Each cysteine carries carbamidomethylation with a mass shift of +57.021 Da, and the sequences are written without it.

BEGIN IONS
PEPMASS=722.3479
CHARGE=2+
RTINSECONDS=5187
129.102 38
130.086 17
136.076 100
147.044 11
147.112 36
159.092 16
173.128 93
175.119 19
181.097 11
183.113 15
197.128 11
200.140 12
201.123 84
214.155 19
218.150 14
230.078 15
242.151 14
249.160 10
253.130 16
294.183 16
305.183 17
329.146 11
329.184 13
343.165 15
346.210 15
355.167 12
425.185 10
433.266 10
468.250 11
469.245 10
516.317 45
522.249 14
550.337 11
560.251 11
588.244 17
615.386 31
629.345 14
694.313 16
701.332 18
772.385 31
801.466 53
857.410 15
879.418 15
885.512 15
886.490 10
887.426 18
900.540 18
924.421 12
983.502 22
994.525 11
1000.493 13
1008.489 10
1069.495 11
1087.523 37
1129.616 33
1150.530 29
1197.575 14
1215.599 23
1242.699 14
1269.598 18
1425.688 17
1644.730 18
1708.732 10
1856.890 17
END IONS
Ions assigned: y(1) +K = 147.112 | y(2) +F = 294.183 | y(7) = 887.426 | y(8) +L = 1000.493 | y(9) +S = 1087.523 | y(10) +Q = 1215.599 | b(6) = 694.313 | b(10) = 1150.530 | y(1)-18 = 129.102 | y(1)-17 = 130.086 | y(9)-18 = 1069.495 | y(10)-18 = 1197.575 | a(2) = 201.123 | a(3) = 329.184 | imm W = 159.092
Possible identities:
  EVQSLDGVWNFK with a sodium ion in place of a proton (+21.982 Da) (unlocalised) (strong, 90%)

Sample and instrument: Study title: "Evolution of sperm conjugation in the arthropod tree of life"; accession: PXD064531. Experimental condition: organism: Cuerna striata; material: spermatostyles (pooled from several males); extract: SDS-PAGE gel slice, in-gel tryptic digest; fraction: gel slice 3. Proteolysis: trypsin. Measurements were performed with Orbitrap Fusion Lumos as the instrument.